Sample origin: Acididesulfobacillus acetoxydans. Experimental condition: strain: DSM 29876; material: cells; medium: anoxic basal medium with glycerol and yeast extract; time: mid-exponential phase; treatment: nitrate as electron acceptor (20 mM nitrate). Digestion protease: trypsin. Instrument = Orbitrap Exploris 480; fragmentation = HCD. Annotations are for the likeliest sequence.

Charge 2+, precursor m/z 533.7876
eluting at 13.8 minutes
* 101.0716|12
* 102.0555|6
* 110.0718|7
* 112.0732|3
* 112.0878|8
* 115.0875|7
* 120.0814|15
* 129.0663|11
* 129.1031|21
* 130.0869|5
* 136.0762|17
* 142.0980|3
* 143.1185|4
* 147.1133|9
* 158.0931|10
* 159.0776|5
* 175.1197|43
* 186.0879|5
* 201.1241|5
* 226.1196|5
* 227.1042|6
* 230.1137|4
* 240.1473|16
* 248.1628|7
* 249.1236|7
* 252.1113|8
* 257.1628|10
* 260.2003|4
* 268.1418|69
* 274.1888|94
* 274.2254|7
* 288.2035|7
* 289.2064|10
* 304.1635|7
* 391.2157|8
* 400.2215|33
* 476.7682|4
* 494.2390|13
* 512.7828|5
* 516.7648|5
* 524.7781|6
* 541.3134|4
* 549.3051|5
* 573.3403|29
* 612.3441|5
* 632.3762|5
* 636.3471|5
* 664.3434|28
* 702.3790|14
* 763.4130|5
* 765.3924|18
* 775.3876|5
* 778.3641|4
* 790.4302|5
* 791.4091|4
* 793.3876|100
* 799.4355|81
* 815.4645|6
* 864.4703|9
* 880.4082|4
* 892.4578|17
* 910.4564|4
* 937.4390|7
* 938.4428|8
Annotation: y1 +R at 175.1197, y2 +V at 274.1888, y5 +GLE at 573.3403, y6 +E at 702.3790, y7 +P at 799.4355, y7^2 at 400.2215, b2 +(pyro)-QR at 268.1418, b4 +PE at 494.2390, b6 +GL at 664.3434, b7 +E at 793.3876, b8 +V at 892.4578, y1-NH3 at 158.0931, y2-NH3 at 257.1628, y7-H2O^2 at 391.2157, a2 at 240.1473, a6 at 636.3471, a7 at 765.3924, parent-H2O^2 at 524.7781, internal PE at 227.1042, imm. Q at 101.0716, imm. E at 102.0555, imm. R-NH3 at 112.0878
Match: (pyro)-QRPEGLEVR
Match confidence: very strong, 99%
Alternative assignments: n/a
Modifications: cyclisation to pyroglutamate on the N-terminus; Molecular formula: C45H75N15O15; Calculated mass: 1065.5567 Da; Matched intensity: 70%; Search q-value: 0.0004; Taxon: Acididesulfobacillus acetoxydans; Precursor neutral mass: 1065.561 Da